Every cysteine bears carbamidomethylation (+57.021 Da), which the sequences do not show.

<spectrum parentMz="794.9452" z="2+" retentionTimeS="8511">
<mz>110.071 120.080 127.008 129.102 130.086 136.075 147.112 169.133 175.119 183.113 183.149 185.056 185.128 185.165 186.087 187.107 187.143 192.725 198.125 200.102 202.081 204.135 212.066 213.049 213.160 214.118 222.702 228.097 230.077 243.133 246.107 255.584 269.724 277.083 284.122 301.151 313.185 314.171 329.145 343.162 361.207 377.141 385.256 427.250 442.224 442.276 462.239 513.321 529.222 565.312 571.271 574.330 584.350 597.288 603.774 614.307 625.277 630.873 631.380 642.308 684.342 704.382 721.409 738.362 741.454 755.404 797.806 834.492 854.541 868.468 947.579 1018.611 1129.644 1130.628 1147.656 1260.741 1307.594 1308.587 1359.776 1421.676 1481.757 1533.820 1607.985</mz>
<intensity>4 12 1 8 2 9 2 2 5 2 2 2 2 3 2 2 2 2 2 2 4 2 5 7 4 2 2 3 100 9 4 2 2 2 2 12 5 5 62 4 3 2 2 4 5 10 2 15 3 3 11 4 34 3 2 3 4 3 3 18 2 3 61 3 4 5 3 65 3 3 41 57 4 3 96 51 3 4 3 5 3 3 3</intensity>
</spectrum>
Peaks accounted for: 110.07 is Imm-H, 175.12 is y1, 185.13 is internal AI, 185.17 is internal VI-CO, 200.10 is internal AAG, 202.08 is a2, 212.07 is b2-H2O, 213.05 is b2-NH3, 213.16 is internal VI, 214.12 is internal NV, 230.08 is b2, 243.13 is internal IE, 301.15 is a3, 314.17 is internal IEA, 329.15 is b3, 361.21 is y7(2+), 385.26 is y3, 442.22 is b4, 442.28 is y4, 571.27 is b5, 574.33 is y11(2+), 584.35 is y6, 625.28 is b6-NH3, 630.87 is y12(2+), 631.38 is y12(2+) M+1, 642.31 is b6, 704.38 is y7-NH3, 721.41 is y7, 738.36 is b7-NH3, 834.49 is y8, 868.47 is b8, 947.58 is y9, 1018.61 is y10, 1129.64 is y11-H2O, 1130.63 is y11-NH3, 1147.66 is y11, 1260.74 is y12
Best match: DNVIEAIIHAAGPIR
Estimated confidence: 99%
Close rivals: -
Mods: none | Precursor error: +1.6 ppm | Share of listed intensity explained: 81% | Backbone bonds with an ion: 11 of 14 | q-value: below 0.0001 | Observed mass: 1587.876 Da | Order not shown by the fragments: D1-N2, P13-I14

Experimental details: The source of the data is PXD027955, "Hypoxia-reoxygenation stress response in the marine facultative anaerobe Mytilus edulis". The sample was obtained from Mytilus edulis. Recorded for this sample: material: digestive gland mitochondria; extract: phosphoprotein enrichment; treatment: hypoxia-reoxygenation (10 min anoxia, 15 min reoxygenation). Enzymatic digestion was performed using trypsin. Mass spectrometer: Q Exactive.